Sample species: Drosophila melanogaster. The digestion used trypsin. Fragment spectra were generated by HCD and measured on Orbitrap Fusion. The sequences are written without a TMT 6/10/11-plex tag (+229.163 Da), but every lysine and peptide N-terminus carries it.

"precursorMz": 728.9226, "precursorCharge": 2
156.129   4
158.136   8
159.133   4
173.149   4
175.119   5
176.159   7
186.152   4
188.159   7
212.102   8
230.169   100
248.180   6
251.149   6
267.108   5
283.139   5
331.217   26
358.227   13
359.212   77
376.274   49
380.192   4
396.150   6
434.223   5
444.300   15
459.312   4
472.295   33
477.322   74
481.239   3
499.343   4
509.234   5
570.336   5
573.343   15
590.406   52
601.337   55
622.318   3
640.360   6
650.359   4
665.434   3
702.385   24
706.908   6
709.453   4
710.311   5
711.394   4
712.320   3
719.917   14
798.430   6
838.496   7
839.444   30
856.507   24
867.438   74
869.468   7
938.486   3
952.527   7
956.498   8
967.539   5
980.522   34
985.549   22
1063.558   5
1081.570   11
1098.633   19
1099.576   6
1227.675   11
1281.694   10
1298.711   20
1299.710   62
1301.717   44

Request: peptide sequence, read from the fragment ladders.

The uncharged mass of the precursor at m/z 728.9226 (2+) is 1455.831 Da.

y ladder from the C-terminus, baseline water + proton = 19.018:
y1 376.274: +357.256 = K(+229.16)
y2 477.322: +101.048 = T
y3 590.406: +113.084 = L/I
y5 856.507: +266.101 = a gap that fits E + H (order open)
y6 985.549: +129.042 = E
y7 1098.633: +113.084 = L/I
Remaining mass between the last y ion and MH+: 358.20 = E with the terminal +229.16

From a start of one proton (1.007), the b ions read from the N-terminal end:
b1 359.212: +358.205 = E with the terminal +229.16
b2 472.295: +113.083 = L/I
b3 601.337: +129.042 = E
b5 867.438: +266.101 = a gap that fits E + H (order open)
b6 980.522: +113.084 = L/I
b7 1081.570: +101.048 = T
End of the b ladder to MH+ - H2O: 357.26 = K(+229.16)

The steps fix ELE(266.101 Da)LTK, where a mass stands for residues that they leave open. Any L could be I.

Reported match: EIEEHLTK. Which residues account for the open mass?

- EH: calculated 266.102, observed 266.101
Its calculated mass is 1455.834 Da, and the precursor gives 1455.831.

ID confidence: 0.99
Fragment ions: 376.274 y1, 477.322 y2, 590.406 y3, 856.507 y5, 985.549 y6, 1098.633 y7, 359.212 b1, 472.295 b2, 601.337 b3, 867.438 b5, 434.223 b5^2+, 980.522 b6, 1081.570 b7, 459.312 y2-H2O, 709.453 y4-H2O, 838.496 y5-H2O, 967.539 y6-H2O, 1063.558 b7-H2O, 331.217 a1, 444.300 a2, 573.343 a3, 839.444 a5, 952.527 a6, 719.917 prec-H2O^2+, 251.149 int(HL), 267.108 int(EH), 380.192 int(EHL), 396.150 int(EEH), 481.239 int(EHLT), 509.234 int(IEEH), 230.169 tag ion